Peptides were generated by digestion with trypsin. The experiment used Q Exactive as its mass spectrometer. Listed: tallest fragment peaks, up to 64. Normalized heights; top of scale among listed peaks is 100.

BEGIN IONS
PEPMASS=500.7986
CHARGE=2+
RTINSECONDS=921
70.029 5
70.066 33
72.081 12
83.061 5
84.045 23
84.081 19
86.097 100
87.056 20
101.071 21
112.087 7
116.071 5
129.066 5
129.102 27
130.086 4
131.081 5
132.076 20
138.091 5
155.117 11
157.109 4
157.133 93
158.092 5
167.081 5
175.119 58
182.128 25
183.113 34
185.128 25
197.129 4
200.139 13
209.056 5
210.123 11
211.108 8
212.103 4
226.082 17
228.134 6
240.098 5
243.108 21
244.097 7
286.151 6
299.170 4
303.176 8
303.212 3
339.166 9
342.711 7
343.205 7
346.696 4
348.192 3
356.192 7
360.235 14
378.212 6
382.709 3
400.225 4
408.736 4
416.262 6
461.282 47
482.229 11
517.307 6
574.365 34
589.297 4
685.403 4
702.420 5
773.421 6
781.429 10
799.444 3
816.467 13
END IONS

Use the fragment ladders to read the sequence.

Precursor record: m/z 500.7986 | charge 2+ | neutral mass 999.583 Da.

y series, read from the C-terminus, beginning at water plus a proton (19.018):
y1 175.119: +156.101 = R
y2 303.212: +128.093 = K
y3 360.235: +57.023 = G
y4 461.282: +101.047 = T
y5 574.365: +113.083 = L/I
y6 702.420: +128.055 = Q
y7 816.467: +114.047 = N
The last y ion falls 184.12 short of MH+, which corresponds to possibly A + L/I

b series, reading in from the N-terminus, initial value a proton (1.007):
b2 185.128: +184.121 = possibly A + L/I
b3 299.170: +114.042 = N

Sequence with mass gaps: (184.121 Da)NQLTGKR. Each L may be isoleucine.

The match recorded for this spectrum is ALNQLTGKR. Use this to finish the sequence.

- AL: calculated 184.121, observed 184.121
Its calculated mass is 999.583 Da, and the precursor gives 999.583.

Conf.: very high
Fragment assignments:
L/I immonium	86.097
a2	157.133
y1	175.119
y4	461.282
y5	574.365
b2	185.128
Q-NH3 immonium	84.045
Q immonium	101.071
int(NQ)	243.108
N immonium	87.056
K-NH3 immonium	84.081
y3	360.235
y7	816.467
y3-NH3	343.205
y6-H2O++	342.711
R-NH3 immonium	112.087
y1-NH3	158.092
y6	702.420
y1-H2O	157.109
y7-NH3++	400.225
y7++	408.736
y6-NH3	685.403
b3	299.170
y2	303.212
y7-NH3	799.444
Likely also present: QVQQTLQR/2 at m/z 500.78, with b2 228.134, y2 303.176, b3 356.192, y3 416.262, y4 517.307, y6 773.421